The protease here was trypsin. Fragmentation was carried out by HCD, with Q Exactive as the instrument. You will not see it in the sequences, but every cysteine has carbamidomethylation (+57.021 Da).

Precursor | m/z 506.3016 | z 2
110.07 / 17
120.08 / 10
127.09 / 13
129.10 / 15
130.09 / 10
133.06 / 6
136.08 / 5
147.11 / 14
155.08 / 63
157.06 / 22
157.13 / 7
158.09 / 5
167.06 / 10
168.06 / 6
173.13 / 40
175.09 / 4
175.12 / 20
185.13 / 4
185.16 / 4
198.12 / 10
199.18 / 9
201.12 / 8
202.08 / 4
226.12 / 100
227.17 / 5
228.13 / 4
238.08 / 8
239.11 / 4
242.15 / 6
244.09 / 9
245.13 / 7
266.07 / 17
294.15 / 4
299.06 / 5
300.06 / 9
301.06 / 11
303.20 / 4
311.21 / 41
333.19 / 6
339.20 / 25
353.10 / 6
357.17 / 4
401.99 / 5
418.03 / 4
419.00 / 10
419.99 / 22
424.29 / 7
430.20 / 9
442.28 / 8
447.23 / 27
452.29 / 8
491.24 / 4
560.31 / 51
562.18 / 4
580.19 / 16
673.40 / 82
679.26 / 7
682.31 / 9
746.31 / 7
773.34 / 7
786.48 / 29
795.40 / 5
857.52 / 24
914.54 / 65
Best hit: PGAILINASR [0.99]
Explained intensity: 63% | Bonds covered: 8 of 9 | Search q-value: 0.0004 | Measured neutral mass: 1010.589 Da | Order not fixed by the main ion series: A8-S9
Identified fragments:
110.07 / 17 <unknown>
120.08 / 10 <unknown>
127.09 / 13 <a2>
129.10 / 15 <unknown>
130.09 / 10 <unknown>
133.06 / 6 <unknown>
136.08 / 5 <unknown>
147.11 / 14 <unknown>
155.08 / 63 <b2>
157.06 / 22 <unknown>
157.13 / 7 <internal-AI-28>
158.09 / 5 <y1-17>
167.06 / 10 <unknown>
168.06 / 6 <unknown>
173.13 / 40 <unknown>
175.09 / 4 <unknown>
175.12 / 20 <y1>
185.13 / 4 <internal-AI>
185.16 / 4 <unknown>
198.12 / 10 <a3>
199.18 / 9 <internal-IL-28>
201.12 / 8 <unknown>
202.08 / 4 <unknown>
226.12 / 100 <b3>
227.17 / 5 <internal-IL>
228.13 / 4 <internal-IN>
238.08 / 8 <unknown>
239.11 / 4 <unknown>
242.15 / 6 <internal-GAI>
244.09 / 9 <unknown>
245.13 / 7 <y2-17>
266.07 / 17 <unknown>
294.15 / 4 <unknown>
299.06 / 5 <unknown>
300.06 / 9 <unknown>
301.06 / 11 <unknown>
303.20 / 4 <unknown>
311.21 / 41 <a4>
333.19 / 6 <y3>
339.20 / 25 <b4>
353.10 / 6 <unknown>
357.17 / 4 <unknown>
401.99 / 5 <unknown>
418.03 / 4 <unknown>
419.00 / 10 <unknown>
419.99 / 22 <unknown>
424.29 / 7 <a5>
430.20 / 9 <y4-17>
442.28 / 8 <unknown>
447.23 / 27 <y4>
452.29 / 8 <b5>
491.24 / 4 <unknown>
560.31 / 51 <y5>
562.18 / 4 <unknown>
580.19 / 16 <unknown>
673.40 / 82 <y6>
679.26 / 7 <unknown>
682.31 / 9 <unknown>
746.31 / 7 <unknown>
773.34 / 7 <unknown>
786.48 / 29 <y7>
795.40 / 5 <unknown>
857.52 / 24 <y8>
914.54 / 65 <y9>